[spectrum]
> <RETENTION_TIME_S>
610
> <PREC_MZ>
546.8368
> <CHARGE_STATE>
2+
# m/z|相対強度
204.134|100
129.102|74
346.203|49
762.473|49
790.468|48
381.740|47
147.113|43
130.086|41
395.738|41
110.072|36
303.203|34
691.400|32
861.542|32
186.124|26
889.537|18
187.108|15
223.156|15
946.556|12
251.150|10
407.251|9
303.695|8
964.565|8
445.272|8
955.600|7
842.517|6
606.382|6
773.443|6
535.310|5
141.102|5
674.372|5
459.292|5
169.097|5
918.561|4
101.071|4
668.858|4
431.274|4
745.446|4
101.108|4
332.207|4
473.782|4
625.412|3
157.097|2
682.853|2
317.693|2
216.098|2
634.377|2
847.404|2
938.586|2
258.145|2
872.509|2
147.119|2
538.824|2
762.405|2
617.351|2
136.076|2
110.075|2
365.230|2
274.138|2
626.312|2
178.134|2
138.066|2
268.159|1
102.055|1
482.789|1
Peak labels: 147.113 -> y1 +K | 204.134 -> y2 +G | 303.203 -> y3 +V | 459.292 -> y5 +GV | 842.517 -> y8 +RQV | 955.600 -> y9 +L | 251.150 -> b2 +HL | 407.251 -> b3 +R | 535.310 -> b4 +Q | 634.377 -> b5 +V | 317.693 -> b5 2+ | 691.400 -> b6 +G | 346.203 -> b6 2+ | 790.468 -> b7 +V | 395.738 -> b7 2+ | 889.537 -> b8 +V | 445.272 -> b8 2+ | 946.556 -> b9 +G | 473.782 -> b9 2+ | 129.102 -> y1-H2O | 130.086 -> y1-NH3 | 186.124 -> y2-H2O | 187.108 -> y2-NH3 | 938.586 -> y9-NH3 | 617.351 -> b5-NH3 | 674.372 -> b6-NH3 | 773.443 -> b7-NH3 | 872.509 -> b8-NH3 | 223.156 -> a2 | 606.382 -> a5 | 762.473 -> a7 | 861.542 -> a8 | 918.561 -> a9 | 157.097 -> int. VG | 101.071 -> immonium Q | 101.108 -> immonium K | 110.072 -> immonium H
Candidate: HLRQVGVVGK, high, 99%
PTMs: none | Molecular formula: C48H85N17O12 | Mass error: +2.5 ppm | Explained intensity: 86% | Bonds covered: 9 of 9 | Protein: Cytoplasmic aconitate hydratase (Aco1, P28271)

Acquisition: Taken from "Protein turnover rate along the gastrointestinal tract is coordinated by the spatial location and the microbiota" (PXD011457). Taxonomy: Mus musculus. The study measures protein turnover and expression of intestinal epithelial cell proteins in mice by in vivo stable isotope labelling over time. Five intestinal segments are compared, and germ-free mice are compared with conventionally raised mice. The sample: treatment: germ-free. Protease for the digest: trypsin. Tandem mass spectra were obtained by HCD.